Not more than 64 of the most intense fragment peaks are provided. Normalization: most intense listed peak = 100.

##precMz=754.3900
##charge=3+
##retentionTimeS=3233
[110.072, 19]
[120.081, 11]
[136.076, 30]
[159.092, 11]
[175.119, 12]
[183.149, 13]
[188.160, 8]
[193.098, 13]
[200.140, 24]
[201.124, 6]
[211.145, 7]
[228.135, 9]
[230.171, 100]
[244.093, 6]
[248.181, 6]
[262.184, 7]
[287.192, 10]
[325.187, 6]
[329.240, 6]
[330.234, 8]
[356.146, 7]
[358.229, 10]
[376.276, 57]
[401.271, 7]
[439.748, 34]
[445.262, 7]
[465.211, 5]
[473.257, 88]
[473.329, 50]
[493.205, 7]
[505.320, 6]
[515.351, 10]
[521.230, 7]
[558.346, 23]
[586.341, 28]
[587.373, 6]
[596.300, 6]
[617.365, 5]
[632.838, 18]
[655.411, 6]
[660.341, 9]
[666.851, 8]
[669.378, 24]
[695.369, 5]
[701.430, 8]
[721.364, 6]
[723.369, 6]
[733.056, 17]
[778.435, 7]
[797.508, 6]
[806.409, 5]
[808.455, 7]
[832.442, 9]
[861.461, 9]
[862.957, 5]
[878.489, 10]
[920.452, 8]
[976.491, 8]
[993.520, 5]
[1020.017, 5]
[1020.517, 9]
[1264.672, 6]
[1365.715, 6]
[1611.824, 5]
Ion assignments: imm. Y (136.076), imm. W (159.092), intact tag (230.171), b1 (287.192), a2 (330.234), b2 (358.229), y1 (376.276), y4 2+ (439.748), a3 (445.262), b3 (473.257), y2-NH3 (515.351), a4 (558.346), b4 (586.341), y8 2+ (632.838), b5-CH4SO (669.378), y3-NH3 (701.430), p-CH4SO 3+ (733.056), b6-CH4SO (832.442), y4-NH3 (861.461), y4 (878.489), y5-NH3 (976.491), y5 (993.520), y8 (1264.672), y9 (1365.715), y11-CH4SO (1611.824)
Top hit: [TMT6plex]-GADIM[Oxidation]YTGTLDC[Carbamidomethyl]WRK[TMT6plex] [secure, 99%]
Modified residues: a TMT 6/10/11-plex tag on the N-terminus, oxidation on M5, carbamidomethylation on C12 and a TMT 6/10/11-plex tag on K15
Mass error: +4.2 ppm
Backbone bonds with an ion: 9 of 14
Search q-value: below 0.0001
From protein: ADP/ATP translocase 1 (Slc25a4, P48962)
Protein positions: 246-260
Protein's organism: Mus musculus
Precursor neutral mass: 2260.148 Da

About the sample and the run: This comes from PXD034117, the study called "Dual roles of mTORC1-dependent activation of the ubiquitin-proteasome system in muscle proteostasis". The analysed material came from Mus musculus. Proteins were proteolysed with trypsin. Acquisition was done on Q Exactive HF.